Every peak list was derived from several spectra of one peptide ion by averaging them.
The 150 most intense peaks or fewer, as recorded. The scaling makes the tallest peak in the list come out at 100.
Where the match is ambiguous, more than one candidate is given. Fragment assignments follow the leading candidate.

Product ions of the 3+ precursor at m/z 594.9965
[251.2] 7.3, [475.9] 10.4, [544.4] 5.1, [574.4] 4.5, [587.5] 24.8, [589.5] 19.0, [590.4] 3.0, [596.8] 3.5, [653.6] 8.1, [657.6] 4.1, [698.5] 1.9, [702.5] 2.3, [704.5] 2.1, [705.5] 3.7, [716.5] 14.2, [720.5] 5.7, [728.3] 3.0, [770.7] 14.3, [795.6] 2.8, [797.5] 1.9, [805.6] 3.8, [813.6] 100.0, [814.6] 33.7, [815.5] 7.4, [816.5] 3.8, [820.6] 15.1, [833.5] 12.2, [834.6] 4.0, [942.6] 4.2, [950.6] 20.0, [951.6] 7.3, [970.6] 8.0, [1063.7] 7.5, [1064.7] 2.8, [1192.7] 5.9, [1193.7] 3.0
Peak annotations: 813.6 is y7, 814.6 is y7 13C, 587.5 is y5, 950.6 is y8, 770.7 is y13++, 716.5 is y6, 833.5 is b7, 475.9 is y8++, 653.6 is y11++, 970.6 is b8, 1063.7 is y9, 951.6 is y8 13C, 1192.7 is y10, 720.5 is b6, 574.4 is b5-NH3, 834.6 is b7 13C, 1193.7 is y10 13C, 795.6 is y7-H2O, 1064.7 is y9 13C, 702.5 is b6-H2O, 698.5 is y6-H2O
Ranking:
1) KDSFLELHPEVSLLR (0.99)
Mods: none | Chemical formula: C81H131N21O24 | Calculated monoisotopic mass: 1781.9676 Da | Explained intensity: 77% | Stretches of unproven order: K1-D2, S3-F4, V11-R15

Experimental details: Sample source (organism): Zea mays. Precursors were fragmented using HCD. The fragment scans are low resolution (about ±0.5 m/z).